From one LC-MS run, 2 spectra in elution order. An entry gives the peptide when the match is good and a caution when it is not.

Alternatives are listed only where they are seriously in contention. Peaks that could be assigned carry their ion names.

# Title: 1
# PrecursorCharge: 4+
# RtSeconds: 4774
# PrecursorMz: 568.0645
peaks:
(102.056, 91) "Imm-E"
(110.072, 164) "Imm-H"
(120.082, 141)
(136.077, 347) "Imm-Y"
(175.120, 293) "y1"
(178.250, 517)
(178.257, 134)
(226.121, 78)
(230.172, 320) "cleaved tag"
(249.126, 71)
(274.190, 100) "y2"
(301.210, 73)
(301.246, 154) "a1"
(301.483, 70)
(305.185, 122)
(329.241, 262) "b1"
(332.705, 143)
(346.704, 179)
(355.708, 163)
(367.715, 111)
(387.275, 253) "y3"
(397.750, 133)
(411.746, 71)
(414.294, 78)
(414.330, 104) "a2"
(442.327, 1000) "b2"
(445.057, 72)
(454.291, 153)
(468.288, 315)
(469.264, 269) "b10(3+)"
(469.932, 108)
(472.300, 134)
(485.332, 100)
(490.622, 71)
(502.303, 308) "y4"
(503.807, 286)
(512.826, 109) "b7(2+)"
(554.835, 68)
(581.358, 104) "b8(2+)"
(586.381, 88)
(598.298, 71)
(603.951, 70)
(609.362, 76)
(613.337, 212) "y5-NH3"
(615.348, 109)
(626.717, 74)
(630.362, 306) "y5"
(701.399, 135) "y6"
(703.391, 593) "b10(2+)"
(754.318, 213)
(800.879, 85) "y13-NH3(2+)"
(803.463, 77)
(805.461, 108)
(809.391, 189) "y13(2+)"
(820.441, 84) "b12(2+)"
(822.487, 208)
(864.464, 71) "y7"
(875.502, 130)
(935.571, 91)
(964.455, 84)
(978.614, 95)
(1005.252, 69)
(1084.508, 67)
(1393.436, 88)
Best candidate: (tmt)-VLPISERHEDYAQDIVR
Confidence: 99%
Next best: none
Formula: C97[13C]4H162N27[15N]O31 | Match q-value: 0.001

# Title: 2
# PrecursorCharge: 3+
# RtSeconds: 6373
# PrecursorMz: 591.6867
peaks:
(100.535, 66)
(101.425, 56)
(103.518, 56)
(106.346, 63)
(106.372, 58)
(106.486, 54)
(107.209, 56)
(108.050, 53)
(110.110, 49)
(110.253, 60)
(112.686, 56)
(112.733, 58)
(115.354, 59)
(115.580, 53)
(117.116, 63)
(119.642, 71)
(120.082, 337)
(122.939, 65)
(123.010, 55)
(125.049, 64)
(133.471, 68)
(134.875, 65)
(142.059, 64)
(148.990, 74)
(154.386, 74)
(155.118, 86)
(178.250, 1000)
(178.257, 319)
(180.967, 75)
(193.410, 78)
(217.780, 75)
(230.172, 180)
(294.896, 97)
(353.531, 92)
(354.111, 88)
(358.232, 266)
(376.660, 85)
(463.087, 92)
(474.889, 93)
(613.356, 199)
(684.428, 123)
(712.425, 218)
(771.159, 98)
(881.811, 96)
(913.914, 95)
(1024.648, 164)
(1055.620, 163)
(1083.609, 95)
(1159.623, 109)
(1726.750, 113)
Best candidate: none found

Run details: organism=Desulfitobacterium hafniense DCB-2. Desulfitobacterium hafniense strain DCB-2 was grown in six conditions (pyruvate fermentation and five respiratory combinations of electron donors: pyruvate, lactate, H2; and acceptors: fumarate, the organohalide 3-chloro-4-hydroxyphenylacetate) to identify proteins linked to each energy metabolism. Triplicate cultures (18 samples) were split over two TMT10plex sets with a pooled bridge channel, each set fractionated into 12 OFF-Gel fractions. Enzymatic digestion was performed using trypsin. Instrument = Orbitrap Fusion Lumos; fragmentation = HCD.